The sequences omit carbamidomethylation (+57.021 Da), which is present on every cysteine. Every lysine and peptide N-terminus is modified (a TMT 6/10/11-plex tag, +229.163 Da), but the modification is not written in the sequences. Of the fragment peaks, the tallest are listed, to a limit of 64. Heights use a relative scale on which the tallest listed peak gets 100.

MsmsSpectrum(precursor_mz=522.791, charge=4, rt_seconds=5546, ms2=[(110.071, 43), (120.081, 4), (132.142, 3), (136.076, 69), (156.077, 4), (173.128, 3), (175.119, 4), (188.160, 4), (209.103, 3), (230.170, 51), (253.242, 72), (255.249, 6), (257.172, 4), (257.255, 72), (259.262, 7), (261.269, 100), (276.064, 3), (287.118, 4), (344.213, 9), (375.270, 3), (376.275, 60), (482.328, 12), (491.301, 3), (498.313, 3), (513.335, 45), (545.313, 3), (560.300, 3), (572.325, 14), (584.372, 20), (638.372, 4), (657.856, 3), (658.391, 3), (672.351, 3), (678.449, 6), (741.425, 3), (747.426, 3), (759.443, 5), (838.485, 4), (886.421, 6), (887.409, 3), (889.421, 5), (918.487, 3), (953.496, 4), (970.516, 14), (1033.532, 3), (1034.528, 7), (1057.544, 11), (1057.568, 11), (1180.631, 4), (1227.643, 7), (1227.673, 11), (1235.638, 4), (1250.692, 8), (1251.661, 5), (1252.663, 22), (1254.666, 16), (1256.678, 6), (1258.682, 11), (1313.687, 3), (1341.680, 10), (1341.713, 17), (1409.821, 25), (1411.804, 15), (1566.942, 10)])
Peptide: RIPVCDSIGNYAHK
Estimated confidence: confident, 99%
Runners-up: n/a
Calculated mass: 2087.1352 Da; Matched intensity: 40%; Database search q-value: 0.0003; Protein: Thyroglobulin type-1 domain-containing protein (MGAL_10B089008, A0A8B6C4T2); Organism: Mytilus galloprovincialis; Observed mass: 2087.135 Da
Explained peaks: 110.07 -> immonium H, 136.08 -> immonium Y, 230.17 -> tag ion, 257.17 -> y2 2+, 376.28 -> y1, 482.33 -> b2-NH3, 513.34 -> y2, 584.37 -> y3, 678.45 -> b4-NH3, 747.43 -> y4, 838.49 -> b5-NH3, 953.50 -> b6-NH3, 1057.57 -> b7, 1227.67 -> b9, 1341.71 -> b10

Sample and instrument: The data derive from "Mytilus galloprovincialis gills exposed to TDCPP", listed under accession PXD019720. The biological material was derived from Mytilus galloprovincialis. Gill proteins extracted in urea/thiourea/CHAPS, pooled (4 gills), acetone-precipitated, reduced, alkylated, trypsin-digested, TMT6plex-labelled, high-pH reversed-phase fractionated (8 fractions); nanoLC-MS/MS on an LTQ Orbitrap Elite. Recorded for this sample: run type: fraction series; material: gills; mixed conditions: control, solvent control (acetone) and TDCPP 10 µg/L at 7 and 28 days; extract: high pH reversed-phase peptide fraction; fraction: fraction 6. The digest was prepared with trypsin. Recorded on LTQ Orbitrap Elite.